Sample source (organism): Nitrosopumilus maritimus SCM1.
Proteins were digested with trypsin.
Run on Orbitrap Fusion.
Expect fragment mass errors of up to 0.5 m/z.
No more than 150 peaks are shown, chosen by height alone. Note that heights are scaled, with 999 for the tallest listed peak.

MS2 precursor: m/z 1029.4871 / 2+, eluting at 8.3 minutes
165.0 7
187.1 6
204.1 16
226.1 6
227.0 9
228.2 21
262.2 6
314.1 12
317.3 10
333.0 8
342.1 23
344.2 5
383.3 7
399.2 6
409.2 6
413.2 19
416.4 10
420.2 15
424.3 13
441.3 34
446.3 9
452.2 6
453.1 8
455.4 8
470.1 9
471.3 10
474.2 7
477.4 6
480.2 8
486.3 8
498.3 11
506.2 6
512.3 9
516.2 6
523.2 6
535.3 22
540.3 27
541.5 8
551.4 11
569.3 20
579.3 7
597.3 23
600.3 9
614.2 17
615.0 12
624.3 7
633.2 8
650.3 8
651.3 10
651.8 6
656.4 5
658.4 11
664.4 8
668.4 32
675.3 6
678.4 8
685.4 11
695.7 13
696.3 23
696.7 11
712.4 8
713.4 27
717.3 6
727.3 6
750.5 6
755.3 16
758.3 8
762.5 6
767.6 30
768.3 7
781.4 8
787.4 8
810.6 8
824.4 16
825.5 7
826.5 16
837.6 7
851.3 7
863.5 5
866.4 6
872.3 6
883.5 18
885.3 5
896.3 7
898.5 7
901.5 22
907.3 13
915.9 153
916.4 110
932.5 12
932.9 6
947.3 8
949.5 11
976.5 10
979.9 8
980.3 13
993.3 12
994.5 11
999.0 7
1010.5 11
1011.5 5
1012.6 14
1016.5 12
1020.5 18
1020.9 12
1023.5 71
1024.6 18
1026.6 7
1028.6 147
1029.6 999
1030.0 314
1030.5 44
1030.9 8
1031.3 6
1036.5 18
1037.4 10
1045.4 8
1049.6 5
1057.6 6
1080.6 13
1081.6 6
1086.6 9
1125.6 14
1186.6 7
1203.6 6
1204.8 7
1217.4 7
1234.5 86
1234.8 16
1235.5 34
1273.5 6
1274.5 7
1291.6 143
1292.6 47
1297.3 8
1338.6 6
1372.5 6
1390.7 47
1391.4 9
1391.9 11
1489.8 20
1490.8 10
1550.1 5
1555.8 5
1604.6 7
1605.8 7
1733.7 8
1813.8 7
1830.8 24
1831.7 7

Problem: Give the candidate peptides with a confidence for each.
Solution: VKPEDVVGPGSSQNEDSEGK
Certainty: 99%

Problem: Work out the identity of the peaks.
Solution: y_2 204.1; b_2 228.2; y_4 420.2; y_5 535.3; b_5-H2O 551.4; b_6-H2O 650.3; y_6 664.4; b_6 668.4; y_14++ 695.7; b_7-NH3 750.5; b_7 767.6; b_8 824.4; b_8 13C 825.5; y_18++ 915.9; y_9-NH3 976.5; y_19++ 980.3; y_9 993.3; prec-H2O++ 1020.5; y_10 1080.6; y_10 13C 1081.6; y_12 1234.5; y_13-NH3 1274.5; y_13 1291.6; y_13 13C 1292.6; y_14 1390.7; y_15 1489.8; y_15 13C 1490.8; y_17 1733.7; y_18-NH3 1813.8; y_18 1830.8; y_18 13C 1831.7

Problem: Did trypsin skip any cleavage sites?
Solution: None.